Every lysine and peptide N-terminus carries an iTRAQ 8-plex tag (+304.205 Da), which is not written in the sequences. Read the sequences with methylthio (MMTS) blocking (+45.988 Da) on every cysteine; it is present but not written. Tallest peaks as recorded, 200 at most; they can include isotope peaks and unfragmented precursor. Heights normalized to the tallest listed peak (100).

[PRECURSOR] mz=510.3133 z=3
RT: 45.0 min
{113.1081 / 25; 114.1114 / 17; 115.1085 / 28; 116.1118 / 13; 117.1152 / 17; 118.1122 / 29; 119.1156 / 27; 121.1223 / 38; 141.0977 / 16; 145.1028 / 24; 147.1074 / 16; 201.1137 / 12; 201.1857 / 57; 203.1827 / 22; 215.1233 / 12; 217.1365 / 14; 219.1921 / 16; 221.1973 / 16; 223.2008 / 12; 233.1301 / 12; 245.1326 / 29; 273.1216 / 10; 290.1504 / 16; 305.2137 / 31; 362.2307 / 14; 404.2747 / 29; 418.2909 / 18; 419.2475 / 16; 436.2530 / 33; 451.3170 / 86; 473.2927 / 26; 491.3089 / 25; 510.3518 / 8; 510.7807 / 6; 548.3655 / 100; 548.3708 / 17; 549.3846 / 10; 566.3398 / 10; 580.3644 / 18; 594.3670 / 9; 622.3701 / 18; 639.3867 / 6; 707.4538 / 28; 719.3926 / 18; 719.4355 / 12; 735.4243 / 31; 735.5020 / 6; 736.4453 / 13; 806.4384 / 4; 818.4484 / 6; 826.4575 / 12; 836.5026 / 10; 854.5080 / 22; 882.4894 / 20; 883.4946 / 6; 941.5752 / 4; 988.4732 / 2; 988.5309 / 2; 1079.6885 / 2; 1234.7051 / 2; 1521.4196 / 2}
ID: VSPFFVPK (prob. 0.99)
Error: -6.1 ppm
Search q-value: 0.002
From protein: 3-oxoacyl-[acyl-carrier-protein] synthase, mitochondrial (OXSM, Q9NWU1)
Position in protein: 175-182
Precursor neutral mass: 1527.918 Da
Order not shown by the fragments: none
Peak identities:
ion	m/z
y1	451.3170
y2	548.3708
y5	941.5752
b1	404.2747
b2	491.3089
b4	735.4243
b5	882.4894
b2-H2O	473.2927
reporter	113.1081
reporter	114.1114
reporter	115.1085
reporter	116.1118
reporter	117.1152
reporter	118.1122
reporter	119.1156
reporter	121.1223
b5 M+1	883.4946

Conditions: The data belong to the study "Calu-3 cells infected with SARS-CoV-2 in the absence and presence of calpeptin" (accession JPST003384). This sample is of Homo sapiens origin. Digest: trypsin. The instrument was TripleTOF 5600.